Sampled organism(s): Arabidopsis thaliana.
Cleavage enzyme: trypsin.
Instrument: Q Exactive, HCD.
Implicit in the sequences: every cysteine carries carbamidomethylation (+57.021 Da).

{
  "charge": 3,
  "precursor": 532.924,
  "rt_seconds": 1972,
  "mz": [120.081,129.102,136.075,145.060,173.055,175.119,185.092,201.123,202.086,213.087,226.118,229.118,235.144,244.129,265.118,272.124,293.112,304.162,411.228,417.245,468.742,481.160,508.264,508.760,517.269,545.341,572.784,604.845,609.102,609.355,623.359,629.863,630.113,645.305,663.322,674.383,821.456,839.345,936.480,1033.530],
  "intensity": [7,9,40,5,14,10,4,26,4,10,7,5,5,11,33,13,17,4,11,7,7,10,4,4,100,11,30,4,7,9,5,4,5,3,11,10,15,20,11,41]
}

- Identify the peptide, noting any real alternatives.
  DGVYEPDFEKLER
Confidence: almost certain

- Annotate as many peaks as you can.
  {"y(1) +R": 175.119, "y(2) +E": 304.162, "y(3) +L": 417.245, "y(4) +K": 545.341, "y(5) +E": 674.383, "y(6) +F": 821.456, "y(6)++": 411.228, "y(7) +D": 936.480, "y(7)++": 468.742, "y(8) +P": 1033.530, "y(8)++": 517.269, "y(10)++ +YE": 663.322, "b(2) +DG": 173.055, "b(3) +V": 272.124, "y(8)-H2O++": 508.264, "y(8)-NH3++": 508.760, "y(9)-H2O++": 572.784, "a(2)": 145.060, "a(3)": 244.129, "int. PD-CO": 185.092, "int. PD": 213.087, "int. YE-CO": 265.118, "int. YE": 293.112, "Imm-F": 120.081, "Imm-Y": 136.075}